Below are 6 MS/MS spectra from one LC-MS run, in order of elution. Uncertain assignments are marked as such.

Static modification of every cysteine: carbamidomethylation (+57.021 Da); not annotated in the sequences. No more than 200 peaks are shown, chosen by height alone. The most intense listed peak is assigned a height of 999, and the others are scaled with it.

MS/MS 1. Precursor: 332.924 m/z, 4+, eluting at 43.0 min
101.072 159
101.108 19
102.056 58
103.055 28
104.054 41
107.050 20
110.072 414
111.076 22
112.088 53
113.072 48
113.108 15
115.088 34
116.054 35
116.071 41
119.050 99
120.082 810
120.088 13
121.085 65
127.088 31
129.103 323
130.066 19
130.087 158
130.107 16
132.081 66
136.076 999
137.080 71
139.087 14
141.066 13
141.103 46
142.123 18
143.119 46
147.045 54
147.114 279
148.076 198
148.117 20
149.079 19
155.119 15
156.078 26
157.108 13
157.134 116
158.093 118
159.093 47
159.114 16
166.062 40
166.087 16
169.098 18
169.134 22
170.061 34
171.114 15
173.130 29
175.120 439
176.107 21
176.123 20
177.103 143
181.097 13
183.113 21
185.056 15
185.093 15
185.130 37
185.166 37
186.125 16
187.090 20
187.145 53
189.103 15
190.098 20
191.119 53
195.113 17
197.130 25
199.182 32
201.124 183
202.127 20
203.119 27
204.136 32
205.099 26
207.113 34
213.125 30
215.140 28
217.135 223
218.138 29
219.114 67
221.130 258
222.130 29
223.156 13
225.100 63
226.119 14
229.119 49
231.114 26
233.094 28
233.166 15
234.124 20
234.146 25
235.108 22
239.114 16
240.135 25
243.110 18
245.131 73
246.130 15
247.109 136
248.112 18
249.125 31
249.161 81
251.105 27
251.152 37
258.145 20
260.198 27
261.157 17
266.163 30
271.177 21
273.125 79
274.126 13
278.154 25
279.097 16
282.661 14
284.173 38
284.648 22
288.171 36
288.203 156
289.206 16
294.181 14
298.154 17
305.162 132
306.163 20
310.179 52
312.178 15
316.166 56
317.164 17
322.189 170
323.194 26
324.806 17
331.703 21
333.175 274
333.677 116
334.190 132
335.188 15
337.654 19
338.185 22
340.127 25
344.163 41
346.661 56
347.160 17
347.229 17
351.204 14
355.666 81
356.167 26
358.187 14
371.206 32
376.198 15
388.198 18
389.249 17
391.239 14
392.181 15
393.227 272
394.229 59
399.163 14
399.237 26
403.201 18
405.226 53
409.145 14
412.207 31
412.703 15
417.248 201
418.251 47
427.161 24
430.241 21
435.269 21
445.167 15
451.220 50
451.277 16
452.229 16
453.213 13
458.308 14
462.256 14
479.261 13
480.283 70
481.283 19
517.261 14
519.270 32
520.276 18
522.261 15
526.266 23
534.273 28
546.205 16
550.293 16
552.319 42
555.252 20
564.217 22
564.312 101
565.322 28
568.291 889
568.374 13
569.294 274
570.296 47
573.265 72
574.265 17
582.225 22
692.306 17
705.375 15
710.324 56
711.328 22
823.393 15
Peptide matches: {"LYDIIHSDSHK isolated at M+1": "90%"}
Calculated monoisotopic mass: 1326.6568 Da
Interpreted peaks: 101.108 is imm(K), 110.072 is imm(H), 111.076 is imm(H) iso1, 129.103 is y(1)-H2O, 130.087 is y(1)-NH3, 130.107 is y(1)-H2O iso1, 136.076 is imm(Y), 137.080 is imm(Y) iso1, 147.114 is y(1), 148.117 is y(1) iso1, 177.103 is y(3)-H2O²⁺, 235.108 is y(4)-NH3²⁺, 249.161 is a(2), 266.163 is y(2)-H2O, 284.173 is y(2), 338.185 is IHS internal, 340.127 is HSD internal, 346.661 is y(6)-H2O²⁺, 347.160 is y(6)-H2O²⁺ iso1, 355.666 is y(6)²⁺, 356.167 is y(6)²⁺ iso1, 371.206 is y(3), 392.181 is b(3), 403.201 is y(7)-H2O²⁺, 412.207 is y(7)²⁺, 427.161 is HSDS internal, 453.213 is IHSD internal, 479.261 is DIIH internal, 517.261 is y(9)-H2O²⁺, 526.266 is y(9)²⁺, 555.252 is y(5)-H2O, 573.265 is y(5), 574.265 is y(5) iso1, 710.324 is y(6), 711.328 is y(6) iso1

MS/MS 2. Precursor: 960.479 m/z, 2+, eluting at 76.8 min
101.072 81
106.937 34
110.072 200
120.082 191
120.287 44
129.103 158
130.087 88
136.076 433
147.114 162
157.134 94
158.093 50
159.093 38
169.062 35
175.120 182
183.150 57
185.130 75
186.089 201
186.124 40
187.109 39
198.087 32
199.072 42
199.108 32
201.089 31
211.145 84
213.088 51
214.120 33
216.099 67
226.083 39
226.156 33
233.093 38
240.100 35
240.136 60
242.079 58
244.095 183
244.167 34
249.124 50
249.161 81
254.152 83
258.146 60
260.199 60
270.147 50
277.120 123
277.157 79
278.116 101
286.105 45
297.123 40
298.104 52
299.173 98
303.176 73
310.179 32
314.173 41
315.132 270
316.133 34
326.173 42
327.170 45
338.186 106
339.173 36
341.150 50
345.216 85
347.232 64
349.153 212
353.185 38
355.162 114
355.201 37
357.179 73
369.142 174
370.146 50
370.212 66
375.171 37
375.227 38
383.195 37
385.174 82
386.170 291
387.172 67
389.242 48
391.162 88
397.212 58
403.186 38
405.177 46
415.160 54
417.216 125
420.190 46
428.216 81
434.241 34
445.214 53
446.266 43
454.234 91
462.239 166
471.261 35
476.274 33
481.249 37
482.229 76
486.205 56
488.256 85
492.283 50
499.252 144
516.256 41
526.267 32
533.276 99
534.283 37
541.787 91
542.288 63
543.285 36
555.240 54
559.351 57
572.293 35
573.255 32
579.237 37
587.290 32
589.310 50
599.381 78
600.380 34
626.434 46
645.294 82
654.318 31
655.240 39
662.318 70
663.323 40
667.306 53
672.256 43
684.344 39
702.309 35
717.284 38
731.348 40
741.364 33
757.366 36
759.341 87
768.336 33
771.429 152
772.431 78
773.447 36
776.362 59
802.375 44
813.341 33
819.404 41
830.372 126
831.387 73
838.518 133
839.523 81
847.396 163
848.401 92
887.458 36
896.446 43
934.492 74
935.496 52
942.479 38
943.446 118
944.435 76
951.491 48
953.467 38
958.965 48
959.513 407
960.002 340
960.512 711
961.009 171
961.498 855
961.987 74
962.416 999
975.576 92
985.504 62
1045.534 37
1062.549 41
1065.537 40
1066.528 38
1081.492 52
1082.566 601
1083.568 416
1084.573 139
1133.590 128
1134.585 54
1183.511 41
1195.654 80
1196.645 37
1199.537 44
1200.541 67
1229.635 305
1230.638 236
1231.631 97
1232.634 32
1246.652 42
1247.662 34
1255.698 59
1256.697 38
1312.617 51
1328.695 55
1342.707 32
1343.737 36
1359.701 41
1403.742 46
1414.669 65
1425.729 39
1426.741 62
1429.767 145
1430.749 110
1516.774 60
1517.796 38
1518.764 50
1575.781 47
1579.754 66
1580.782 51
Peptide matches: {"NENGQEIAQYPDLAVEK isolated at M+2": "80%", "ESSVSTVFPPSQQIEQR isolated at M+1": "5%"}
Different peptides fit this precursor.
Interpreted peaks for the leading candidate: 101.072 is imm(Q), 129.103 is y(1)-H2O, 130.087 is y(1)-NH3, 136.076 is imm(Y), 147.114 is y(1), 216.099 is a(2), 226.083 is b(2)-H2O, 244.095 is b(2), 258.146 is y(2)-H2O, 375.227 is y(3), 415.160 is b(4), 446.266 is y(4), 559.351 is y(5), 655.240 is b(6)-NH3, 672.256 is b(6), 771.429 is y(7), 772.431 is y(7) iso1, 934.492 is y(8), 935.496 is y(8) iso1, 1045.534 is y(9)-NH3, 1062.549 is y(9), 1133.590 is y(10), 1134.585 is y(10) iso1

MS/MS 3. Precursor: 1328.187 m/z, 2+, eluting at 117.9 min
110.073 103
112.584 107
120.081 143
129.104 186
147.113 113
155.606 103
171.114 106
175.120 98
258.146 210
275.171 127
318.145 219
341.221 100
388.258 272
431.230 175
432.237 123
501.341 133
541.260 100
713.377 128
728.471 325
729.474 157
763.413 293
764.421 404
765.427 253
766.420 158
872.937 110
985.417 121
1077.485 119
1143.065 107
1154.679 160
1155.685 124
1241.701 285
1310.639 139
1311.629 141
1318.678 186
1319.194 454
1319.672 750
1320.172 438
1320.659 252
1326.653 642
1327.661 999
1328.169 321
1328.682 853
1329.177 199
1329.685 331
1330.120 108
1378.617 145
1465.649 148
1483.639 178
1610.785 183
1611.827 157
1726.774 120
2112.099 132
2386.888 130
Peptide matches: {"QGDAMLSSHSGQTISPSEIGGLILQK isolated at M+1": "90%"}
Calculated monoisotopic mass: 2653.3381 Da
Interpreted peaks: 110.073 is imm(H), 129.104 is y(1)-H2O, 147.113 is y(1), 258.146 is y(2)-NH3, 275.171 is y(2), 341.221 is IGGL internal, 388.258 is y(3), 501.341 is y(4), 541.260 is PSEIGG internal, 728.471 is y(7), 729.474 is y(7) iso1, 1154.679 is y(11), 1155.685 is y(11) iso1, 1241.701 is y(12), 1318.678 is precursor-H2O²⁺, 1483.639 is b(15)-NH3

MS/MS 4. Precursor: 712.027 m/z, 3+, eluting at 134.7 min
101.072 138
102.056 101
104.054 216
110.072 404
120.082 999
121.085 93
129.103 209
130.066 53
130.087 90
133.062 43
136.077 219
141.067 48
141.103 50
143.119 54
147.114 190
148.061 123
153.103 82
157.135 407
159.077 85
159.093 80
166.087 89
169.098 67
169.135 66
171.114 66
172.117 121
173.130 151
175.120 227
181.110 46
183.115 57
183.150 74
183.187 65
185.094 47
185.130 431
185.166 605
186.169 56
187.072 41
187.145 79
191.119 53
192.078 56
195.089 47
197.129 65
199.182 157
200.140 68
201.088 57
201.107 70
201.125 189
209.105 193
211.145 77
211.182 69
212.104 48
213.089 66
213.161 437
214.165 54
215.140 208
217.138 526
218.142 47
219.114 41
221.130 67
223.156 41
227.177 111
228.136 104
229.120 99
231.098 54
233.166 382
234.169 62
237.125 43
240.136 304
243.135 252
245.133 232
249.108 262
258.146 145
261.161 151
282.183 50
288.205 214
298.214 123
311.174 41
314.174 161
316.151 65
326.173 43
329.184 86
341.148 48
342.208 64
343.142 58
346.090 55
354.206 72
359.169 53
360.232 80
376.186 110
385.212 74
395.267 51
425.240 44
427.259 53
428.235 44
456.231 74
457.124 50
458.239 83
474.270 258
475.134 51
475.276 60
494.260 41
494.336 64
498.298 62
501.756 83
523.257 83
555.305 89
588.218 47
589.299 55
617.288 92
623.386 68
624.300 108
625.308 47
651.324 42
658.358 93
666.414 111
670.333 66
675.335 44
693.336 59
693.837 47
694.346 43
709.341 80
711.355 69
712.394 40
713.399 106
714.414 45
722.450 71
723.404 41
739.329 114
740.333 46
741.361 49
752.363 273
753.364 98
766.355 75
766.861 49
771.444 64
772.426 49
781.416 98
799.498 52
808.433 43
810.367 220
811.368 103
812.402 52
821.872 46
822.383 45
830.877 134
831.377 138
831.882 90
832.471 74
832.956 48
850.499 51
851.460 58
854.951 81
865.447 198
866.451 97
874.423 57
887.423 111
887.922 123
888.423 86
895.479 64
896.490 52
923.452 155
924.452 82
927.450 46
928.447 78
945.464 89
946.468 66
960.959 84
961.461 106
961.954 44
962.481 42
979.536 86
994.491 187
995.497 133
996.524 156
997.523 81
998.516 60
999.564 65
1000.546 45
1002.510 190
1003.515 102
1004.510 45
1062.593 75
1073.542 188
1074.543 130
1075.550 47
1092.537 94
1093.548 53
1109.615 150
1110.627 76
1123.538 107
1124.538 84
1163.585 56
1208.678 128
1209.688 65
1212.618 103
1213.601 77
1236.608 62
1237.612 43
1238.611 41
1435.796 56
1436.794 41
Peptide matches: {"VLFLEDDDIAHIYDGELR isolated at M+1": "99%"}
Calculated monoisotopic mass: 2132.0426 Da
Interpreted peaks: 102.056 is imm(E), 110.072 is imm(H), 120.082 is imm(F), 121.085 is imm(F) iso1, 136.077 is imm(Y), 175.120 is y(1), 185.166 is a(2), 186.169 is a(2) iso1, 213.161 is b(2), 214.165 is b(2) iso1, 288.205 is y(2), 346.090 is DDD internal, 360.232 is b(3), 474.270 is y(4), 475.134 is EDDD internal, 475.276 is y(4) iso1, 501.756 is y(8)²⁺, 589.299 is y(5), 752.363 is y(6), 753.364 is y(6) iso1, 766.355 is y(13)²⁺, 766.861 is y(13)²⁺ iso1, 821.872 is y(14)-H2O²⁺, 830.877 is y(14)²⁺, 831.377 is y(14)²⁺ iso1, 831.882 is y(14)²⁺ iso2, 865.447 is y(7), 866.451 is y(7) iso1, 887.423 is y(15)²⁺, 887.922 is y(15)²⁺ iso1, 888.423 is y(15)²⁺ iso2, 960.959 is y(16)²⁺, 961.461 is y(16)²⁺ iso1, 961.954 is y(16)²⁺ iso2, 1002.510 is y(8), 1003.515 is y(8) iso1, 1004.510 is y(8) iso2, 1073.542 is y(9), 1074.543 is y(9) iso1, 1075.550 is y(9) iso2

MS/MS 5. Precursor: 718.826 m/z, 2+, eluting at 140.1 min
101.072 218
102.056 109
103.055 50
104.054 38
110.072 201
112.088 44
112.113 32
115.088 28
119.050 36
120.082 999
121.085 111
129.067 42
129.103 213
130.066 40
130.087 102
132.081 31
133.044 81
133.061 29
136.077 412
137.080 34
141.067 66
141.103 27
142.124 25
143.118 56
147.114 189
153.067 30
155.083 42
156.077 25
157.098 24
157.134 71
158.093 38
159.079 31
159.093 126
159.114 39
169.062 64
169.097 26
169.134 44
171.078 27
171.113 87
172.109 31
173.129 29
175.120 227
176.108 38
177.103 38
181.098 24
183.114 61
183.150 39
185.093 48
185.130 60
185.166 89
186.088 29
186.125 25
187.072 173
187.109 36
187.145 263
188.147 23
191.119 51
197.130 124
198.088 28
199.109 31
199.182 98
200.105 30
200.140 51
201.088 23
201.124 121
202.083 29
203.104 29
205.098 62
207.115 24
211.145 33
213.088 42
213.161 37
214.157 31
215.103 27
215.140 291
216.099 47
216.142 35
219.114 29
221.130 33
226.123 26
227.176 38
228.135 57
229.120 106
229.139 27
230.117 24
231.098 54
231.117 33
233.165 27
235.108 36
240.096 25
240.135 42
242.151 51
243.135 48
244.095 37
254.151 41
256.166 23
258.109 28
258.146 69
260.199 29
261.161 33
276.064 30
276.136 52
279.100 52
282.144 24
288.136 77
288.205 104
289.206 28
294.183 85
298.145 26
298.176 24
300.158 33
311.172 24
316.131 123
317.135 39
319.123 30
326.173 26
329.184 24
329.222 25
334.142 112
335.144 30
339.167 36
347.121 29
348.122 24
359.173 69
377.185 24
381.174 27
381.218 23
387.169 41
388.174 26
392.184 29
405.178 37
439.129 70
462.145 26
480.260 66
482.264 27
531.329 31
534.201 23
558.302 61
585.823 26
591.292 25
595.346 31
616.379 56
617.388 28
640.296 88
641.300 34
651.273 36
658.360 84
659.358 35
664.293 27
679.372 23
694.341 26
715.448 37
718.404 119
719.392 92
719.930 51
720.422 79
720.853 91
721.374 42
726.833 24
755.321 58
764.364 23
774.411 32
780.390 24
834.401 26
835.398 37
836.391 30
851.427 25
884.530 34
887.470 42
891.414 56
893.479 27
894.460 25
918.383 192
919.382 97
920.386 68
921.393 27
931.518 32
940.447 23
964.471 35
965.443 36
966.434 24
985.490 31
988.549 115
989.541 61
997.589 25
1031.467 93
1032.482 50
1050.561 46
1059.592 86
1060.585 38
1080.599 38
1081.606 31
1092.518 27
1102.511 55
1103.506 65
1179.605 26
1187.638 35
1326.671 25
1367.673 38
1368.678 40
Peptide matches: {"EGFAIYDCWFK isolated at M+1": "99%"}
Calculated monoisotopic mass: 1434.6278 Da
Interpreted peaks: 102.056 is a(1), 120.082 is imm(F), 121.085 is imm(F) iso1, 129.103 is y(1)-H2O, 130.087 is y(1)-NH3, 133.044 is imm(C(cam)), 136.077 is imm(Y), 137.080 is imm(Y) iso1, 147.114 is y(1), 159.079 is a(2), 159.093 is imm(W), 169.062 is b(2)-H2O, 187.072 is b(2), 276.136 is GFA internal, 294.183 is y(2), 316.131 is b(3)-H2O, 317.135 is b(3)-H2O iso1, 334.142 is b(3), 335.144 is b(3) iso1, 377.185 is a(4), 387.169 is b(4)-H2O, 392.184 is IYD internal, 405.178 is b(4), 439.129 is YDC internal, 462.145 is DCW internal, 480.260 is y(3), 640.296 is y(4), 641.300 is y(4) iso1, 755.321 is y(5), 918.383 is y(6), 919.382 is y(6) iso1, 920.386 is y(6) iso2, 921.393 is y(6) iso3, 1031.467 is y(7), 1102.511 is y(8), 1103.506 is y(8) iso1

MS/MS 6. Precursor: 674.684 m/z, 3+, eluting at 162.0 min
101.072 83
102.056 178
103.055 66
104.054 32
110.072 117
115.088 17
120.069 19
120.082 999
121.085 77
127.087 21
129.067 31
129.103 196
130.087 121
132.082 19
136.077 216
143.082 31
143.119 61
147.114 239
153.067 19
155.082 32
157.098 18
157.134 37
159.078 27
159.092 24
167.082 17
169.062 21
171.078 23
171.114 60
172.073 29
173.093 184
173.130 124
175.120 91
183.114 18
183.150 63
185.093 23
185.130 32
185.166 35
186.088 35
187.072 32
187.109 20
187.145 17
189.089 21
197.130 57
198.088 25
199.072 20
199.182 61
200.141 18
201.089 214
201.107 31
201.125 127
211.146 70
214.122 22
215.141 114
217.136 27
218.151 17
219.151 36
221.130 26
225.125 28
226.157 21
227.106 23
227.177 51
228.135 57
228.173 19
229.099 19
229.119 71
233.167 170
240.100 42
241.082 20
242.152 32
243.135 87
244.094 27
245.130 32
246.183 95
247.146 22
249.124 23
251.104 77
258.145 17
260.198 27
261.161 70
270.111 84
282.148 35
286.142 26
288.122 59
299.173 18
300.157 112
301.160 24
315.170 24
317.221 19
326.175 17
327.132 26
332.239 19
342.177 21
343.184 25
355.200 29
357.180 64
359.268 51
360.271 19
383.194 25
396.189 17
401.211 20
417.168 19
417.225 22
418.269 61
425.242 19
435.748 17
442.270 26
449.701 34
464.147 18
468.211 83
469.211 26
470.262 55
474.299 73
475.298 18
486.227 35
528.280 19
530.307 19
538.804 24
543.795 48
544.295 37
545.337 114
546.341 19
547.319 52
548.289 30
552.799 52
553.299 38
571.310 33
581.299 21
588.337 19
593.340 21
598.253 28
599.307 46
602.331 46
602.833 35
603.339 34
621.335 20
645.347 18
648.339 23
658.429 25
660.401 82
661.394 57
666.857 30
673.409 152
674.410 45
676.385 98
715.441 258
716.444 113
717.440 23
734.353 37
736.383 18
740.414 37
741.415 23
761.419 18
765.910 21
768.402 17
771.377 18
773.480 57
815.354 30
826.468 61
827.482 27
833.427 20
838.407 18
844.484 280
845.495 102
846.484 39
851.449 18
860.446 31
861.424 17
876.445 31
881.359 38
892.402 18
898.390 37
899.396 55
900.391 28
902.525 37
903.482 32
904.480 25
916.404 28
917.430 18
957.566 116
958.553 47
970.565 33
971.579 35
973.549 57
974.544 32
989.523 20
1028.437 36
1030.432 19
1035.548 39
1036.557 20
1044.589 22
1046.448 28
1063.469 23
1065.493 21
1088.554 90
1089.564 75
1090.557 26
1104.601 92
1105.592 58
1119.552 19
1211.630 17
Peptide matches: {"AESLNGNETFIEGLADLVK isolated at M+2": "98%"}
Calculated monoisotopic mass: 2019.0161 Da
Interpreted peaks: 102.056 is imm(E), 120.082 is imm(F), 121.085 is imm(F) iso1, 129.103 is y(1)-H2O, 130.087 is y(1)-NH3, 147.114 is y(1), 173.093 is a(2), 201.089 is b(2), 228.173 is y(2)-H2O, 242.152 is GLA internal, 246.183 is y(2), 270.111 is b(3)-H2O, 282.148 is IEG-H2O internal, 288.122 is b(3), 300.157 is IEG internal, 301.160 is IEG internal iso1, 315.170 is SLN internal, 357.180 is GLAD internal, 359.268 is y(3), 360.271 is y(3) iso1, 383.194 is b(4)-H2O, 401.211 is b(4), 474.299 is y(4), 475.298 is y(4) iso1, 545.337 is y(5), 546.341 is y(5) iso1, 715.441 is y(7), 716.444 is y(7) iso1, 815.354 is b(8), 826.468 is y(8)-H2O, 844.484 is y(8), 845.495 is y(8) iso1, 898.390 is b(9)-H2O, 899.396 is b(9)-H2O iso1, 900.391 is b(9)-H2O iso2, 916.404 is b(9), 957.566 is y(9), 1046.448 is b(10)-NH3, 1063.469 is b(10)

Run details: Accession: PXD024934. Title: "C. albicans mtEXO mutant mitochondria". In terms of species, the sample is from Candida albicans. Recorded for this sample: material: isolated mitochondria; extract: FASP trypsin digest. Digestion protease: trypsin. Note that the data were acquired on LTQ Orbitrap Elite with HCD fragmentation.